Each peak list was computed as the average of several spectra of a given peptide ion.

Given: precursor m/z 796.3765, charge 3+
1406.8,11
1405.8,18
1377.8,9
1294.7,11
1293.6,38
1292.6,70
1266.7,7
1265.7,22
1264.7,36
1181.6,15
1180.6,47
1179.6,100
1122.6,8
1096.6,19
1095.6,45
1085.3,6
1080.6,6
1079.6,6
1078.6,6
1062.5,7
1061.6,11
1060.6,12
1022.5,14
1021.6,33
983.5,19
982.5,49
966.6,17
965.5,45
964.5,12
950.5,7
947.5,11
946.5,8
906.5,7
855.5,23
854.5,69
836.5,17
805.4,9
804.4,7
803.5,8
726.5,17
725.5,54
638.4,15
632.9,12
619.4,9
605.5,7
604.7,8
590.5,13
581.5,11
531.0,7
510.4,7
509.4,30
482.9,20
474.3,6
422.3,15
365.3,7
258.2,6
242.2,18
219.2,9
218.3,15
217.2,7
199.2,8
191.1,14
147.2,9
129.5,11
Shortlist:
1. AFEDRWTDTGILQESESGFAK (99%)
Formula: C105H155N27O37 | Matched intensity: 73% | Bonds covered: 17 of 20 | Order taken from the database: A1-F2, E3-R5
Ions assigned:
* 1179.6 = b10
* 1292.6 = b11
* 854.5 = y8
* 725.5 = y7
* 982.5 = y9
* 1180.6 = b10 isotope
* 1095.6 = y10
* 965.5 = y9-NH3
* 1293.6 = b11 isotope
* 1021.6 = b8
* 509.4 = y5
* 855.5 = y8 isotope
* 1096.6 = y10 isotope
* 1405.8 = b12
* 966.6 = y9-NH3 isotope
* 836.5 = y8-H2O
* 726.5 = y7 isotope
* 218.3 = y2
* 638.4 = y6
* 422.3 = y4
* 191.1 = a2
* 1022.5 = b8 isotope
* 590.5 = b10++
* 964.5 = y9-H2O
* 581.5 = b10-H2O++
* 1406.8 = b12 isotope
* 805.4 = b6
* 147.2 = y1
* 619.4 = b5
* 1122.6 = b9
* 365.3 = y3
* 510.4 = y5 isotope
* 906.5 = b7
* 1085.3 = y19++
* 1078.6 = y10-NH3

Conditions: The sample analysed here came from Zea mays. Fragmentation by HCD. Expect fragment mass errors of up to 0.5 m/z.